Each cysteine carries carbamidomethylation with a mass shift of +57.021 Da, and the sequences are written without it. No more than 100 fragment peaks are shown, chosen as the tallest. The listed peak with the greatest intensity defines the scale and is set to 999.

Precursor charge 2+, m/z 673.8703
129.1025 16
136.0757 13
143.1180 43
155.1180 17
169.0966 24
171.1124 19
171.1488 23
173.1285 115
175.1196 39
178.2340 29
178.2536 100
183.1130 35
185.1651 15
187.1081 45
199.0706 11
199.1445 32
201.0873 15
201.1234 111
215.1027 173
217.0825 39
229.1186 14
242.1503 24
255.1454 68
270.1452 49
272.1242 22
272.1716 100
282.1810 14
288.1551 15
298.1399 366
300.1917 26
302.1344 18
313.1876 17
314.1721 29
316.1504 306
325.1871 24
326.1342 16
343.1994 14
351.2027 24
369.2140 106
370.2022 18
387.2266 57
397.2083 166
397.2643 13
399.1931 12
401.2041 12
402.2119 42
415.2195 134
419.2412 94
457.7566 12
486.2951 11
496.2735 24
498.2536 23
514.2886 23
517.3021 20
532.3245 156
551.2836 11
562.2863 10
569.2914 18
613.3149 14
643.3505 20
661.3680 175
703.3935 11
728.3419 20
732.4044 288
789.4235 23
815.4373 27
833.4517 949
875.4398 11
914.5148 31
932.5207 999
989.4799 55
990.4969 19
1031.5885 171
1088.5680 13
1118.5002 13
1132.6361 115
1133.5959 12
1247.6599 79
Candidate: VDTVVTAEIFPR
Conf.: 99%
Molecular formula: C61H99N15O19
Theoretical neutral mass: 1345.7242 Da
Cleavages seen: 11 of 11
Neutral mass: 1345.726 Da
Order not fixed by the main ion series: none
Marked peaks: int VV-CO = 171.1488, int TV-CO = 173.1285, y1 = 175.1196, int TV-H2O = 183.1130, a2 = 187.1081, int DT-H2O = 199.0706, int VV = 199.1445, int AE = 201.0873, int TV = 201.1234, b2 = 215.1027, int DT = 217.0825, y2-NH3 = 255.1454, y2 = 272.1716, int TVV-H2O = 282.1810, a3 = 288.1551, b3-H2O = 298.1399, int TVV = 300.1917, int TAE = 302.1344, int AEI = 314.1721, b3 = 316.1504, a4 = 387.2266, b4-H2O = 397.2083, int VTAE = 401.2041, y3-NH3 = 402.2119, b4 = 415.2195, y3 = 419.2412, y8-H2O(2+) = 457.7566, a5 = 486.2951, b5-H2O = 496.2735, b5 = 514.2886, y4 = 532.3245, y5-H2O = 643.3505, y5 = 661.3680, y6 = 732.4044, y7-H2O = 815.4373, y7 = 833.4517, y8-H2O = 914.5148, y8 = 932.5207, y9 = 1031.5885, y10 = 1132.6361, y11 = 1247.6599

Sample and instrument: Taxonomy: Moorella thermoacetica ATCC 39073. The digestion used trypsin. Mass spectrometer: Orbitrap Fusion Lumos. Fragmentation method: HCD.